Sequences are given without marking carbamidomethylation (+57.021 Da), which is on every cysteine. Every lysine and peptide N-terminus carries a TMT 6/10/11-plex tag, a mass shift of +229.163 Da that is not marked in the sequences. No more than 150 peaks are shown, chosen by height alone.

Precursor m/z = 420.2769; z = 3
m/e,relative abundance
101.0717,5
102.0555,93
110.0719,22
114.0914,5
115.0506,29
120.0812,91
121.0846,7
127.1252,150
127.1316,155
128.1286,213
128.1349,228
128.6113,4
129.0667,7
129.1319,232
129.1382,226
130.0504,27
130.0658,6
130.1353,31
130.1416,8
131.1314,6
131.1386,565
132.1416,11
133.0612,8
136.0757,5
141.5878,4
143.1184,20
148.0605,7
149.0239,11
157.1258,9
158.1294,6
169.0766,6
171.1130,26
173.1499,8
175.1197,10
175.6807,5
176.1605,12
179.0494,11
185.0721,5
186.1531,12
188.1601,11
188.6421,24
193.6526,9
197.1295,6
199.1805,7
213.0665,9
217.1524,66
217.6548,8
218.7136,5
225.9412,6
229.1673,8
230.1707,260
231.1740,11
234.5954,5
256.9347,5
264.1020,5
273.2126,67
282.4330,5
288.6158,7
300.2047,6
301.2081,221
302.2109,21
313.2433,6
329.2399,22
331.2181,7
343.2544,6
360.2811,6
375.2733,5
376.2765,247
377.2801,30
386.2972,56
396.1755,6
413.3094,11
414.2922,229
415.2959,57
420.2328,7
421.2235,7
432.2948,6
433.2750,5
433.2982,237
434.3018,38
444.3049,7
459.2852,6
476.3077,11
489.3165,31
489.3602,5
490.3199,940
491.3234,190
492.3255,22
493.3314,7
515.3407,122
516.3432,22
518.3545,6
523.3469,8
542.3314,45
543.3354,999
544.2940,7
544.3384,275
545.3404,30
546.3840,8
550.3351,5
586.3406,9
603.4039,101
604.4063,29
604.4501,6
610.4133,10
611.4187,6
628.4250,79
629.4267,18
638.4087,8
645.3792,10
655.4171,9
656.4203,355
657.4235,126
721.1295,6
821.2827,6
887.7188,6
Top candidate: AIEILGGK
P(correct): 0.99
Modified residues: only the fixed ones | Error: +2.1 ppm | Matched intensity: 91% | Backbone bonds with an ion: 7 of 7 | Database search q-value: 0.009 | Protein's organism: Oreochromis niloticus | Neutral mass: 1257.809 Da | Order not shown by the fragments: none
Fragment matches:
  376.2765 y1 +K
  188.6421 y1^2+
  433.2982 y2 +G
  217.1524 y2^2+
  490.3199 y3 +G
  603.4039 y4 +L
  301.2081 b1 +A
  414.2922 b2 +I
  543.3354 b3 +E
  656.4203 b4 +I
  638.4087 b4-H2O
  273.2126 a1
  386.2972 a2
  515.3407 a3
  628.4250 a4
  115.0506 internal GG
  143.1184 internal LG-CO
  171.1130 internal LG
  102.0555 immonium E
  230.1707 cleaved tag
  127.1252 reporter
  127.1316 reporter
  128.1286 reporter
  128.1349 reporter
  129.1319 reporter
  129.1382 reporter
  130.1353 reporter
  130.1416 reporter
  131.1314 reporter
  131.1386 reporter
  132.1416 reporter M+1
  217.6548 y2^2+ M+1
  231.1740 cleaved tag M+1
  302.2109 b1 M+1
  377.2801 y1 M+1
  415.2959 b2 M+1
  434.3018 y2 M+1
  491.3234 y3 M+1
  492.3255 y3 M+2
  493.3314 y3 M+3
  516.3432 a3 M+1
  544.3384 b3 M+1
  545.3404 b3 M+2
  604.4063 y4 M+1
  629.4267 a4 M+1
  657.4235 b4 M+1

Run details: Organism: Oreochromis niloticus niloticus. Sample details: fraction: 5. The protein sample was treated with trypsin for digestion. Tandem mass spectra were obtained on Q Exactive by means of HCD fragmentation.